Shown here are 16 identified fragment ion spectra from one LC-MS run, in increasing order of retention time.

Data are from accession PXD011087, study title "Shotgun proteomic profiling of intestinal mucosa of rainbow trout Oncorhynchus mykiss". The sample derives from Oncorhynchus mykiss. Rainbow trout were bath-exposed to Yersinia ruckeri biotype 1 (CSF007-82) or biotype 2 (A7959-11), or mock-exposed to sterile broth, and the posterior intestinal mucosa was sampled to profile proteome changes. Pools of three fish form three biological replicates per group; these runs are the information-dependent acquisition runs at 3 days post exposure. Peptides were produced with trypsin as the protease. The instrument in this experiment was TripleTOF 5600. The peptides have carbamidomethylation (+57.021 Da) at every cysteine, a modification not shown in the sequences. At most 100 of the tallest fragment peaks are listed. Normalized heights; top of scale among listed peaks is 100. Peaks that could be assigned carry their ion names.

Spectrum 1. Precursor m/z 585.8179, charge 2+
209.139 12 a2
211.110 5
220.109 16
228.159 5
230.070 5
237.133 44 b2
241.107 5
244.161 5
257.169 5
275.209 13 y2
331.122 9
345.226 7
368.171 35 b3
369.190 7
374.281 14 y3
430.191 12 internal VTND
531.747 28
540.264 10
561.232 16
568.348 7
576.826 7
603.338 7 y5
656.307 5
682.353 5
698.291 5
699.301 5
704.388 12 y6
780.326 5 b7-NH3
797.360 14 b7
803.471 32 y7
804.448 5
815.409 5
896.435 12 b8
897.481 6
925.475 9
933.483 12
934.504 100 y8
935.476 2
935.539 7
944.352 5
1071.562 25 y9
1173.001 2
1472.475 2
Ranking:
1) VHMVTNDVKK 0.99
Elemental formula: C50H87N15O15S
Order not fixed by the main ion series: N6-D7

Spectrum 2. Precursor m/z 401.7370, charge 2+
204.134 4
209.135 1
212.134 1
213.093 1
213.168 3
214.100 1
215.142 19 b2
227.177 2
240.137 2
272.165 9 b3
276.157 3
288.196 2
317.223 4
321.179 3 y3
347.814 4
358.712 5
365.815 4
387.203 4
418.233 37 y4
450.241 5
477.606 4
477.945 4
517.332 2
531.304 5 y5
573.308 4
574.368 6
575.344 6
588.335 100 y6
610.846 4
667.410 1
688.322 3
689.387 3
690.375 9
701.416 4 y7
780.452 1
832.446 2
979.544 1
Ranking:
1) TLGIPSSK 0.99
Elemental formula: C35H63N9O12
Order not fixed by the main ion series: S6-K8

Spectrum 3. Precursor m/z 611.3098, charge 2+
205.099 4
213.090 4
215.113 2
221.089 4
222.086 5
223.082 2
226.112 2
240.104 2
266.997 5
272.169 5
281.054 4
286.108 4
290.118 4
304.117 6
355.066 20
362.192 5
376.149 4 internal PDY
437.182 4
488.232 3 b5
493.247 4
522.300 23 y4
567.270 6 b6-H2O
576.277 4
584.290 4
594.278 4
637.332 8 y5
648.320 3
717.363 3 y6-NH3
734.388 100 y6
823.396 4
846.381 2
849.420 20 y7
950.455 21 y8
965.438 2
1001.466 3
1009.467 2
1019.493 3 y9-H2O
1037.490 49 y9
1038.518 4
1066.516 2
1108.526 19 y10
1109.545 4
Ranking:
1) LASTDPDYAIR 0.99
Elemental formula: C53H84N14O19
Order not fixed by the main ion series: Y8-R11

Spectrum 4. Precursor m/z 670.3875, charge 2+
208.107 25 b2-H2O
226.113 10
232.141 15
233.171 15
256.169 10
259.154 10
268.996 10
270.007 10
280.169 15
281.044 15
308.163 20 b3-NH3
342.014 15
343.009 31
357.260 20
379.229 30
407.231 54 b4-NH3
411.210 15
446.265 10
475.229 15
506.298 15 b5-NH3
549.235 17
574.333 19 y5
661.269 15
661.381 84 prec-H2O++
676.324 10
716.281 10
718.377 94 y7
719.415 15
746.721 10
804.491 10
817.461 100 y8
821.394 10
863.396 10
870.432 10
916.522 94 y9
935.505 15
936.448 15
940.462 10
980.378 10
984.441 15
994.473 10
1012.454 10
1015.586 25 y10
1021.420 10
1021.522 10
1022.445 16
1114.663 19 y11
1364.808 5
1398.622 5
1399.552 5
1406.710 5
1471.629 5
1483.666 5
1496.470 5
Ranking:
1) QPVVVVGSASLQR 0.99
Elemental formula: C58H102N18O18
Order not fixed by the main ion series: Q1-P2, G7-S8, A9-R13

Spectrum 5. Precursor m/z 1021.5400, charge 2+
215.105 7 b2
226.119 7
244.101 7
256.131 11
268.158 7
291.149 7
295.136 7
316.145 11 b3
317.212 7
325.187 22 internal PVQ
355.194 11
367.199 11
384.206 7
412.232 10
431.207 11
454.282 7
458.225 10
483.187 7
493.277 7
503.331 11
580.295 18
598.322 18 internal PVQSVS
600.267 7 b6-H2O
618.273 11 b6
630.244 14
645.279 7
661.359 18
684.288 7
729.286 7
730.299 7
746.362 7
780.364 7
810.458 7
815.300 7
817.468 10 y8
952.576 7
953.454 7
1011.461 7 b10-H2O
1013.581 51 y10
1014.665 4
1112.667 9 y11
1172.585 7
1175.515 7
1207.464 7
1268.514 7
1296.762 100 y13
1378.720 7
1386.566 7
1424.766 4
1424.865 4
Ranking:
1) VDTTSNQPSVPVQSVSVLGK 0.90
Elemental formula: C87H148N24O32
Order not fixed by the main ion series: V1-D2, T4-N6, P8-S9, P11-V12, Q13-K20

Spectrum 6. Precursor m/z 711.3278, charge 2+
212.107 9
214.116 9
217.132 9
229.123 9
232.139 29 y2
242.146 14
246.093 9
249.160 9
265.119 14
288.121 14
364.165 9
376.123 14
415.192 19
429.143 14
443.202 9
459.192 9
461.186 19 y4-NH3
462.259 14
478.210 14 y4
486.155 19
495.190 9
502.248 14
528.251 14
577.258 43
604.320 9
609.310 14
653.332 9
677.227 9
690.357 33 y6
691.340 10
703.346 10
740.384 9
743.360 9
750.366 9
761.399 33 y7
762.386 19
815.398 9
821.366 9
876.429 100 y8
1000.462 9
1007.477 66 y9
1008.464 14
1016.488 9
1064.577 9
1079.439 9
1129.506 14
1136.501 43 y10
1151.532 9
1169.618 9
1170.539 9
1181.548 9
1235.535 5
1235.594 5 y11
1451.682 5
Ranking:
1) GEVEMDAIVMDGR 0.99
Elemental formula: C57H96N16O22S2
Order not fixed by the main ion series: G1-E2, I8-V9, M10-D11, G12-R13

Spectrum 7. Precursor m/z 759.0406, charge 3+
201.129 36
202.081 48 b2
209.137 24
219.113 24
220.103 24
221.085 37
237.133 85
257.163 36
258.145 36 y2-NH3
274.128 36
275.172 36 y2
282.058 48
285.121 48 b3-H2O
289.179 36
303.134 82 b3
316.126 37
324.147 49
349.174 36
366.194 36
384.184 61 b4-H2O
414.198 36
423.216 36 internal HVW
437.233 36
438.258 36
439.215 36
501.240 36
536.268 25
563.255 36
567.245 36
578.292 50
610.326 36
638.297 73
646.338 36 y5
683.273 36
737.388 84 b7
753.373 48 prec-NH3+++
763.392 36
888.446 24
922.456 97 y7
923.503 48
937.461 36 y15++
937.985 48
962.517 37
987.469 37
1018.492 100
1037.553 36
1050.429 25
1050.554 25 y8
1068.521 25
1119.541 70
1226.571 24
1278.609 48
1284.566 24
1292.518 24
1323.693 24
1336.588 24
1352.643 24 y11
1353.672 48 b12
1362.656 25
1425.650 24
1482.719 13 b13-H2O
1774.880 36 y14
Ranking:
1) SNTVVHVWMGNKFEEELQK 0.99
Elemental formula: C101H155N27O31S
Order not fixed by the main ion series: S1-N2, H6-V7, M9-N11, F13-E14, E15-L17, Q18-K19

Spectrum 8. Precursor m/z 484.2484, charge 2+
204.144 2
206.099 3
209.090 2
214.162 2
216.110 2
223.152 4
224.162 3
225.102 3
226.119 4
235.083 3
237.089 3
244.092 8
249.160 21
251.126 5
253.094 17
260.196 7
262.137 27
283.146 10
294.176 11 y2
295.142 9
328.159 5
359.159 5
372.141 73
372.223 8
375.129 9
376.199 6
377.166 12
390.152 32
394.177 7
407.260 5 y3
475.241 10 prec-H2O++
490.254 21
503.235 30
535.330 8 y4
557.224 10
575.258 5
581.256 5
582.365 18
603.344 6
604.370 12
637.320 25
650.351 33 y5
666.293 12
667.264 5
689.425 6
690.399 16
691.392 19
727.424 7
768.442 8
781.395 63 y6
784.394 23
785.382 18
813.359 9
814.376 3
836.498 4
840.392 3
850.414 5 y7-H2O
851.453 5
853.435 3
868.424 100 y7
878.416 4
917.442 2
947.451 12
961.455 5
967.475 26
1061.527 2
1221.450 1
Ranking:
1) VSMDQLFK 0.99
Elemental formula: C43H70N10O13S
Order not fixed by the main ion series: F7-K8

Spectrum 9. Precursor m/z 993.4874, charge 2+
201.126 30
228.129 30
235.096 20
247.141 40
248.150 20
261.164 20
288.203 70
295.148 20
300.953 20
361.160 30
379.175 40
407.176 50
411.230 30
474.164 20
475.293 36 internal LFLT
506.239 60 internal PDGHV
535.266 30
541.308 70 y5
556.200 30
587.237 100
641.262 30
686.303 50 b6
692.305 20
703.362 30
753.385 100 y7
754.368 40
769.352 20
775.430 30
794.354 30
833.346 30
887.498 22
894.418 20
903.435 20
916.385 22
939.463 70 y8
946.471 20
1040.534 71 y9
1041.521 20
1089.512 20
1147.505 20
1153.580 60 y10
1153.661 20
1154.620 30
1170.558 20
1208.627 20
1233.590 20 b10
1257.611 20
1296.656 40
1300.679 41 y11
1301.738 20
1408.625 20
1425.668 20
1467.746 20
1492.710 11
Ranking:
1) VDDENLFLTWPDGHVTK 0.90
Elemental formula: C90H132N22O29
Order not fixed by the main ion series: V1-L6, P11-D12, G13-K17

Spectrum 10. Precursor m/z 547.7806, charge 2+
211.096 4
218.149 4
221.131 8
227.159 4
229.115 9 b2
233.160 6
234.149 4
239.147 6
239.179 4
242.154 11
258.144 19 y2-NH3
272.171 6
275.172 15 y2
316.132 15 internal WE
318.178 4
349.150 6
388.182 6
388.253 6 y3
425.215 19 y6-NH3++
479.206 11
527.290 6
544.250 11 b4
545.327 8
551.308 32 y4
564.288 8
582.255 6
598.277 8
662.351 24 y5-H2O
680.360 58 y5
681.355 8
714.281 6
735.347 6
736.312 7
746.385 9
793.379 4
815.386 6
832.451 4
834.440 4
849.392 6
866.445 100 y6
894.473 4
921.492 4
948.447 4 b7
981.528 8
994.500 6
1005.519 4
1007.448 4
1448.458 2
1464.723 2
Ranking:
1) DLWEYLQK 0.99
Elemental formula: C52H75N11O15
Order not fixed by the main ion series: D1-L2

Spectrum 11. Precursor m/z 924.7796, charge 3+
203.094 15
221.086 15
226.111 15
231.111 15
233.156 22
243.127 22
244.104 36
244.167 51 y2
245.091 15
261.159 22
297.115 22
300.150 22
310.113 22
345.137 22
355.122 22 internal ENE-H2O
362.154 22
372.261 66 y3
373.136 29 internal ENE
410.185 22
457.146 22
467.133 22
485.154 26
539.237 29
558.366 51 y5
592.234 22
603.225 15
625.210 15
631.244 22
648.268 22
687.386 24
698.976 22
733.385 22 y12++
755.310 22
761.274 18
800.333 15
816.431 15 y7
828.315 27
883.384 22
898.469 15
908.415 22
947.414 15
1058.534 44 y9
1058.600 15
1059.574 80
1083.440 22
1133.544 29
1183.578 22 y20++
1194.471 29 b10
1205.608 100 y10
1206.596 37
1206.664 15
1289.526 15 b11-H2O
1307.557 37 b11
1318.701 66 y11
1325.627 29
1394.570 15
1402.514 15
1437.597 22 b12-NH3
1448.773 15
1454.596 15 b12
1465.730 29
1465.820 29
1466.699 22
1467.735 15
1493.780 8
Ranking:
1) YGWTENEEGQIFIFNQEESVKPK 0.90
Elemental formula: C126H182N30O41
Order not fixed by the main ion series: Y1-W3, T4-Q10, N15-Q16, S19-V20, P22-K23

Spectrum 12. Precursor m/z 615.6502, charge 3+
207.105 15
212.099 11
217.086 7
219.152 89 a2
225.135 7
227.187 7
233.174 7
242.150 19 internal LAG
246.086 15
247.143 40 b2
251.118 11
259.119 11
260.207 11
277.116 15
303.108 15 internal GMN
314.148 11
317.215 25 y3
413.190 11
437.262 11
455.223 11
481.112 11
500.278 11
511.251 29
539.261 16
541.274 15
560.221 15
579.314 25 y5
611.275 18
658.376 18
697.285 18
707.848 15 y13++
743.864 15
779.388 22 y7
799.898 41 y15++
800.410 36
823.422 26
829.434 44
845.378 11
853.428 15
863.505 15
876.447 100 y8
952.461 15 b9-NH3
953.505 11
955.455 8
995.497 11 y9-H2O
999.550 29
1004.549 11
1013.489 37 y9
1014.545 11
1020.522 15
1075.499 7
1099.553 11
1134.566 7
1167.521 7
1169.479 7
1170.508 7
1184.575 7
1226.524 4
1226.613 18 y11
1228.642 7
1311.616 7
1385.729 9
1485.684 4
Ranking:
1) FVLAGMNVHPAEFDGLK 0.99
Elemental formula: C85H129N21O23S
Order not fixed by the main ion series: F1-V2, L3-A4, G5-M6, N7-V8, A11-E12, F13-D14, G15-K17

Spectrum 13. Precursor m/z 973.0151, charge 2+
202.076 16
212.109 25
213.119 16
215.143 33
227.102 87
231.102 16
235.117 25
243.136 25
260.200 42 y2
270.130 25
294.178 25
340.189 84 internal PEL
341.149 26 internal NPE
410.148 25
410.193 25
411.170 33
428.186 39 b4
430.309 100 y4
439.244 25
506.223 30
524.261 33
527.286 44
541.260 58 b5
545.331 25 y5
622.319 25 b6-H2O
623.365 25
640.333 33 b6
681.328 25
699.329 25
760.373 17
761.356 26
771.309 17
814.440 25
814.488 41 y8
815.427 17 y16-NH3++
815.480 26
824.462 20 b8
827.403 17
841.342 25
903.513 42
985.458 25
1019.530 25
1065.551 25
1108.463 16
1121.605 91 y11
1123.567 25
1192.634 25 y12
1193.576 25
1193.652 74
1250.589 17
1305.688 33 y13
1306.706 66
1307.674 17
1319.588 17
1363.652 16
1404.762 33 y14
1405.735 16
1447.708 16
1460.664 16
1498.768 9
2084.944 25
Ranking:
1) SNPELVLAGYSPATDGLLK 0.90
Elemental formula: C87H141N21O29
Order not fixed by the main ion series: S1-E4, G9-S11, P12-T14, G16-L17, L18-K19

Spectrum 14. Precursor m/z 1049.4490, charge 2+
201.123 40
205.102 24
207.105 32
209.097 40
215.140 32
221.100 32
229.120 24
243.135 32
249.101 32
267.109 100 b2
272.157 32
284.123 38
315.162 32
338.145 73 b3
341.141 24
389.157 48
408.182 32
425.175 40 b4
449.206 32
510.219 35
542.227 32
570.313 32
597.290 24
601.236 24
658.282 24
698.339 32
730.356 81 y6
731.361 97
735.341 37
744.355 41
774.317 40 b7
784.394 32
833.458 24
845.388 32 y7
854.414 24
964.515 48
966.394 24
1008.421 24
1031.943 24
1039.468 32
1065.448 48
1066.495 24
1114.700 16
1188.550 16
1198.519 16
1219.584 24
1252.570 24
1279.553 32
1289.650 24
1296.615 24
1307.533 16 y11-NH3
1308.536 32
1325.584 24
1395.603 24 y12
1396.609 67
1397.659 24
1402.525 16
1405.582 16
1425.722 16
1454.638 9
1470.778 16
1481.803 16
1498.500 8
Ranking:
1) EHASMFAQMGYDGFFFGR 0.90
Elemental formula: C96H128N24O26S2
Order not fixed by the main ion series: E1-H2, M5-F6, Q8-Y11, G13-R18

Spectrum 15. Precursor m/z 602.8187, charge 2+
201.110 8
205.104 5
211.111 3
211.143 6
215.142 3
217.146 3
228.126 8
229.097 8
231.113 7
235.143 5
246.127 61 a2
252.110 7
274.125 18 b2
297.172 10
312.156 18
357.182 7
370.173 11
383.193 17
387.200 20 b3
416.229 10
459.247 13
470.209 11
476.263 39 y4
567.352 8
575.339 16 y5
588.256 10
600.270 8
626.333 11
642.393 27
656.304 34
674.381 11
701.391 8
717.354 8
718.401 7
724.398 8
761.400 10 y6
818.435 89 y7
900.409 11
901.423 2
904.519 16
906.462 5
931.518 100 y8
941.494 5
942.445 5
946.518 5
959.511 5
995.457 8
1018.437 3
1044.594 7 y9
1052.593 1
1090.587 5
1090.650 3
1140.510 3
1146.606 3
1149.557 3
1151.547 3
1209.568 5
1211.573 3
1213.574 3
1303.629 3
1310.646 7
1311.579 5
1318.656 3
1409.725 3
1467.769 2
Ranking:
1) CLLGWVPFGR 0.99
Elemental formula: C57H85N15O12S
Order not fixed by the main ion series: P7-R10

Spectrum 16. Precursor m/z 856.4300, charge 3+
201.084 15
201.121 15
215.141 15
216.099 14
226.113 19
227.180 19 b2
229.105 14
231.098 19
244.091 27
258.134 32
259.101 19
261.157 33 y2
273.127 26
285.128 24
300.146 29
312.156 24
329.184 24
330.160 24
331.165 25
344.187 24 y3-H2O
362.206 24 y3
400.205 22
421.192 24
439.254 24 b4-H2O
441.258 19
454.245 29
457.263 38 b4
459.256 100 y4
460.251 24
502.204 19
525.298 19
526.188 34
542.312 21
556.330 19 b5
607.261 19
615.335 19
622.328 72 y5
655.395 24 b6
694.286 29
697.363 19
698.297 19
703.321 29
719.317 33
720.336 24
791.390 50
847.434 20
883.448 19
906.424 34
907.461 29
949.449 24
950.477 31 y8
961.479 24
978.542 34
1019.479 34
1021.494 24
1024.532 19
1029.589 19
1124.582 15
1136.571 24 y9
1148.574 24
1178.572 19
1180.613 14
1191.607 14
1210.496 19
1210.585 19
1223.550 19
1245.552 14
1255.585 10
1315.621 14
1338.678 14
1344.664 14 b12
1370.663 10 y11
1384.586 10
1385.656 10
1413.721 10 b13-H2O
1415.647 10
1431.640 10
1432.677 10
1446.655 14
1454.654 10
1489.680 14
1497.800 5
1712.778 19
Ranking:
1) LITEVVQNGNEFSWSQLYPTNK 0.99
Elemental formula: C116H175N29O37
Order not fixed by the main ion series: T3-E4, Q7-E11, S15-L17, N21-K22